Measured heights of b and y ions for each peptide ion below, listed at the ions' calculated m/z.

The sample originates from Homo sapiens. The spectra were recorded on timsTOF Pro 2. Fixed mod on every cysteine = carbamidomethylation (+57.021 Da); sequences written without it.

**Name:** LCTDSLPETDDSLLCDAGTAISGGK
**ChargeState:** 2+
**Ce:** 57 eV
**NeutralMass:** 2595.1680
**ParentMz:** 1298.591
n	m/z	intensidad	asignación
1	348.1878	568	y4
2	461.2718	674	y5
3	532.3090	662	y6
4	690.3127	56	b6
5	690.3781	624	y8
6	787.3655	393	b7
7	876.4421	912	y10
8	1017.4557	999	b9
9	1036.4728	531	y11
10	1262.6409	350	y13
END

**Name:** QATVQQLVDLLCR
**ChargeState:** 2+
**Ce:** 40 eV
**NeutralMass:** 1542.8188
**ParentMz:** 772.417
n	m/z	intensidad	asignación
1	400.2191	999	b4
2	448.2337	350	y3
3	561.3177	639	y4
4	676.3447	587	y5
5	769.4203	190	b7
6	775.4131	855	y6
7	888.4971	489	y7
8	1016.5557	180	y8
9	1144.6143	505	y9
10	1243.6827	747	y10
END

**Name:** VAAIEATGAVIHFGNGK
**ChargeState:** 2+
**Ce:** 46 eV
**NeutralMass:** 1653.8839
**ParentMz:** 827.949
n	m/z	intensidad	asignación
1	242.1499	534	b3
2	318.1772	698	y3
3	375.1987	568	y4
4	484.2766	255	b5
5	522.2671	999	y5
6	555.3137	585	b6
7	659.3260	500	y6
8	713.3828	290	b8
9	772.4100	477	y7
10	784.4199	380	b9
11	871.4785	250	y8
12	942.5156	386	y9
13	996.5724	409	b11
14	999.5370	352	y10
15	1100.5847	721	y11
16	1171.6218	403	y12
17	1300.6644	329	y13
18	1413.7485	318	y14
END

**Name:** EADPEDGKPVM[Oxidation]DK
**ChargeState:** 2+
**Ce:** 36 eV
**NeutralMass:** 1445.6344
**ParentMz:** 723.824
n	m/z	intensidad	asignación
1	409.1751	651	y3
2	508.2436	674	y4
3	605.2963	999	y5
4	790.4128	583	y7
5	905.4397	848	y8
6	1034.4823	212	y9
7	1131.5350	348	y10
END

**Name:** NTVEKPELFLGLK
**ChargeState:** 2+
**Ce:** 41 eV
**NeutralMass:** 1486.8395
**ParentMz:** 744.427
n	m/z	intensidad	asignación
1	317.2183	594	y3
2	430.3024	999	y4
3	444.2089	430	b4
4	577.3708	460	y5
5	669.3566	603	b6
6	690.4549	583	y6
7	798.3992	391	b7
8	819.4975	267	y7
9	916.5502	445	y8
10	1044.6451	203	y9
11	1058.5516	613	b9
12	1173.6877	228	y10
13	1228.6572	321	b11
14	1272.7562	415	y11
15	1341.7413	64	b12
END

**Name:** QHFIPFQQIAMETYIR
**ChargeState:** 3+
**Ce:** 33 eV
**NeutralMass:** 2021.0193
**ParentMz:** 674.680
n	m/z	intensidad	asignación
1	513.7614	990	b8++
2	526.2772	913	b4
3	552.3140	465	y4
4	681.3566	637	y5
5	812.3971	887	y6
6	883.4342	663	y7
7	898.4570	999	b7
8	996.5183	353	y8
9	1026.5156	646	b8
END

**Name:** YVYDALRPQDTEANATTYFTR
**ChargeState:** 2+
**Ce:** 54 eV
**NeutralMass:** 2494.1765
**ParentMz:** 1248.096
n	m/z	intensidad	asignación
1	788.3937	330	y6
2	978.5043	999	b8
3	1044.5109	633	y9
4	1221.5898	633	b10
5	1274.6012	580	y11
END

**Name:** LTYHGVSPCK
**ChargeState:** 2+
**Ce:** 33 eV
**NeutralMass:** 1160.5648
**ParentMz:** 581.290
n	m/z	intensidad	asignación
1	307.1435	264	y2
2	404.1962	677	y3
3	491.2282	475	y4
4	572.2827	788	b5
5	647.3181	999	y6
6	758.3832	229	b7
7	784.3770	699	y7
8	947.4404	627	y8
9	1015.4666	354	b9
10	1048.4880	193	y9
END